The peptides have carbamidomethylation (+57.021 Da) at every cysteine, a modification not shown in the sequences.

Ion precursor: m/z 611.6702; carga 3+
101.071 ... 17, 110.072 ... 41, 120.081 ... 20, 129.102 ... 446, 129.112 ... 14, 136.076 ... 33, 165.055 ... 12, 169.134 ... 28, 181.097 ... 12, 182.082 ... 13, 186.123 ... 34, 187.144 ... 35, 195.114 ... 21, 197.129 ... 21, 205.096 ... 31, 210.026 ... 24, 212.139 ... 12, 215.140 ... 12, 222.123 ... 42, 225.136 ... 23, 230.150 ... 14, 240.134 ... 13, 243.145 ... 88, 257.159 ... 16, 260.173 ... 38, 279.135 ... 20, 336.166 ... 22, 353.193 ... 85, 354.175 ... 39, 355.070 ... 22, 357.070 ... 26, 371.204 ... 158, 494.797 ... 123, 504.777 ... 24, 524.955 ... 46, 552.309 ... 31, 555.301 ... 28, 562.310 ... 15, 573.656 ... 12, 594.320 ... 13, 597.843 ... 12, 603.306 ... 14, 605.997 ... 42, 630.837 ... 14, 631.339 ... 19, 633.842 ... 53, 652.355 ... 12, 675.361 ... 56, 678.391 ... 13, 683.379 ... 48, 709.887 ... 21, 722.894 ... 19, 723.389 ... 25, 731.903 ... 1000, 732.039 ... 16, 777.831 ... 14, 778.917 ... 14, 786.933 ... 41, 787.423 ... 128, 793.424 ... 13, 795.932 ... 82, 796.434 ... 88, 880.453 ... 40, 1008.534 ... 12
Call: GGKQPVYDTTIRTGRAL - 90%
Modified residues: none
Bond coverage: 7 of 16
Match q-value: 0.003
Order not shown by the fragments: T9-L17
Assignments:
101.071 ... 17 = immonium Q, 110.072 ... 41 = ?, 120.081 ... 20 = ?, 129.102 ... 446 = ?, 129.112 ... 14 = immonium R, 136.076 ... 33 = immonium Y, 165.055 ... 12 = ?, 169.134 ... 28 = int(PV-CO), 181.097 ... 12 = ?, 182.082 ... 13 = ?, 186.123 ... 34 = int(GK), 187.144 ... 35 = int(TI-CO), 195.114 ... 21 = ?, 197.129 ... 21 = int(PV), 205.096 ... 31 = ?, 210.026 ... 24 = ?, 212.139 ... 12 = ?, 215.140 ... 12 = int(TI), 222.123 ... 42 = ?, 225.136 ... 23 = b3-H2O+, 230.150 ... 14 = ?, 240.134 ... 13 = ?, 243.145 ... 88 = b3+, 257.159 ... 16 = int(KQ), 260.173 ... 38 = ?, 279.135 ... 20 = ?, 336.166 ... 22 = ?, 353.193 ... 85 = b4-H2O+, 354.175 ... 39 = b4-NH3+, 355.070 ... 22 = ?, 357.070 ... 26 = ?, 371.204 ... 158 = b4+, 494.797 ... 123 = y9++, 504.777 ... 24 = ?, 524.955 ... 46 = ?, 552.309 ... 31 = y10++, 555.301 ... 28 = ?, 562.310 ... 15 = ?, 573.656 ... 12 = y15+++, 594.320 ... 13 = ?, 597.843 ... 12 = ?, 603.306 ... 14 = ?, 605.997 ... 42 = precursor-NH3+++, 630.837 ... 14 = ?, 631.339 ... 19 = ?, 633.842 ... 53 = y11++, 652.355 ... 12 = ?, 675.361 ... 56 = ?, 678.391 ... 13 = ?, 683.379 ... 48 = y12++, 709.887 ... 21 = ?, 722.894 ... 19 = y13-H2O++, 723.389 ... 25 = y13-NH3++, 731.903 ... 1000 = y13++, 732.039 ... 16 = ?, 777.831 ... 14 = ?, 778.917 ... 14 = ?, 786.933 ... 41 = y14-H2O++, 787.423 ... 128 = y14-NH3++, 793.424 ... 13 = ?, 795.932 ... 82 = y14++, 796.434 ... 88 = y14++ M+1, 880.453 ... 40 = ?, 1008.534 ... 12 = ?

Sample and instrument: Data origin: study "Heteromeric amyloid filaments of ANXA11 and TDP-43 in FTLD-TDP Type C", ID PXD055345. The sample was sourced from Homo sapiens. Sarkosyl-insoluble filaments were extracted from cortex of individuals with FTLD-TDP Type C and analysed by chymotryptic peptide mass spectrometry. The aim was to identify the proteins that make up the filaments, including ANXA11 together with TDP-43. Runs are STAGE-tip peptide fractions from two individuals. Sample details: material: prefrontal cortex, sarkosyl-insoluble filament extract; clinical group: FTLD-TDP type C; extract: sarkosyl-insoluble, chymotrypsin digest; fraction: 4. Proteins were proteolysed with chymotrypsin. Note that the data were acquired on Q Exactive Plus with HCD fragmentation.